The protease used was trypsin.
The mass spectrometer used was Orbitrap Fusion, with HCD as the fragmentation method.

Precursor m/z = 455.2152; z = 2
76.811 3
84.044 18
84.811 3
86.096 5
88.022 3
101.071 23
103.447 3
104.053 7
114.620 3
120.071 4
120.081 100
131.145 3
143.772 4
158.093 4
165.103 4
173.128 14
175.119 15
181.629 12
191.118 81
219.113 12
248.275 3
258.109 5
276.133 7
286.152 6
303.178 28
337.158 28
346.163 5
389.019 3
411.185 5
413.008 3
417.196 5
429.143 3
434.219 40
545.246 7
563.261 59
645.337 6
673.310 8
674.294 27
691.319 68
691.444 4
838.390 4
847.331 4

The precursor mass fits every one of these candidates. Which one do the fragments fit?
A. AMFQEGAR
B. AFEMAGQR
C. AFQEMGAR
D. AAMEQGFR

AFQEMGAR (C).

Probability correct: 0.99
Identified fragments: 84.044: E-18 immonium | 101.071: Q immonium | 104.053: M immonium | 120.081: F immonium | 158.093: y1-17 | 175.119: y1 | 191.118: a2 | 219.113: b2 | 258.109: int(QE) | 276.133: int(FQ) | 286.152: y3-17 | 303.178: y3 | 337.158: y6-18^2 | 346.163: y6^2 | 411.185: y7-17^2 | 417.196: y4-17 | 434.219: y4 | 545.246: y5-18 | 563.261: y5 | 673.310: y6-18 | 674.294: y6-17 | 691.319: y6 | 838.390: y7